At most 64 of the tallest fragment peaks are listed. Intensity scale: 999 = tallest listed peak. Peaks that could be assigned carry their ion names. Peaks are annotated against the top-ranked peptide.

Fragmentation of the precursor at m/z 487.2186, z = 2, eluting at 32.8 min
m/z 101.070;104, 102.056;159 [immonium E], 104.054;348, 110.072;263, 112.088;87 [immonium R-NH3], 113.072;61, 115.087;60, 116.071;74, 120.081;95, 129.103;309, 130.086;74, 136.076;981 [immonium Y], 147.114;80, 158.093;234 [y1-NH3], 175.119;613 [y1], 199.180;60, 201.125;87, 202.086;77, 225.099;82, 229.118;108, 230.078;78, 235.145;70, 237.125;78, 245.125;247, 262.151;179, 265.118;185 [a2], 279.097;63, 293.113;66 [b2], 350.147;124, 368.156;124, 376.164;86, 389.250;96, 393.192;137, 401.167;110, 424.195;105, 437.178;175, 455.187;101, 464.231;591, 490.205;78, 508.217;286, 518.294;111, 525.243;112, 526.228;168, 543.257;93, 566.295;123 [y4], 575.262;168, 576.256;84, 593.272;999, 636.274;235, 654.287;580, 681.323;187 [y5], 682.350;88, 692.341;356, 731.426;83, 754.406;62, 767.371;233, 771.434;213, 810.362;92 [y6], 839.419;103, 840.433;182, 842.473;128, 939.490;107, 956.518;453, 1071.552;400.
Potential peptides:
1. YEDYIDR (near certain, 98%)
Modified residues: none; Chemical formula: C43H60N10O16; Theoretical neutral mass: 972.4189 Da; Error: +3.9 ppm; Matched intensity: 22%; Bonds covered: 4 of 6
Probably mixed in: ETHSAQIVEAMSR (3+), giving y2 262.151, b3 368.156, y3 393.192, b4 455.187, y4 464.231, b5 526.228, y5 593.272, b6 654.287, y6 692.341, b7 767.371

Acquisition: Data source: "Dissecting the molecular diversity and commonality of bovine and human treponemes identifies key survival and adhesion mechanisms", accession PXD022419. Recorded for this sample: material: cell pellet. Digestion of the proteins employed trypsin. Recorded on Q Exactive.